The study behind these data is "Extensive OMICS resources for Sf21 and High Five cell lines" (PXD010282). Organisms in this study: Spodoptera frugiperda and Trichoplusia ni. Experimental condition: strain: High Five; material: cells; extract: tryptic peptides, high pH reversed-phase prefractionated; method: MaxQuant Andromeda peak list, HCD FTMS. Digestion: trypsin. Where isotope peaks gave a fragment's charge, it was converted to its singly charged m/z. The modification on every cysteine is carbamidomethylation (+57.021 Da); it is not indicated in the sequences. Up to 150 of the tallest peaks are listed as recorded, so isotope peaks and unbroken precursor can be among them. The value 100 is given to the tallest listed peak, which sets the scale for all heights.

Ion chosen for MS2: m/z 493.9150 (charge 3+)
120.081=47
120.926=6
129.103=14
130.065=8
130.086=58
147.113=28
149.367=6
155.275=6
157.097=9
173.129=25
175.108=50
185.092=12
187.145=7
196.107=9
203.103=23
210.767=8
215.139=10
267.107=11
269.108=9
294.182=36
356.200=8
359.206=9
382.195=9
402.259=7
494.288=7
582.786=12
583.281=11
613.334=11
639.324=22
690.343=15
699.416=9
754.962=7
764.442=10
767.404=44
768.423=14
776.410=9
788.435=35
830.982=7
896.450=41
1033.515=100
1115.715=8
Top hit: TTLMHEGPTAFFK - very strong
Mods: none
Precursor error: +0.3 ppm
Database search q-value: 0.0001
Organism: Trichoplusia ni
Measured neutral mass: 1478.723 Da
Stretches of unproven order: G7-P8, T9-F11
Fragment matches: y9 1033.515, y1-NH3 130.086, a2 175.108, Imm-F 120.081, y7 767.404, y8 896.450, y2 294.182, y1 147.113, b2 203.103, y11(2+) 639.324, y1-H2O 129.103, b2-H2O 185.092, y10(2+) 582.786, internal HE 267.107, y5 613.334, internal TL 215.139, internal MH 269.108, internal TL-CO 187.145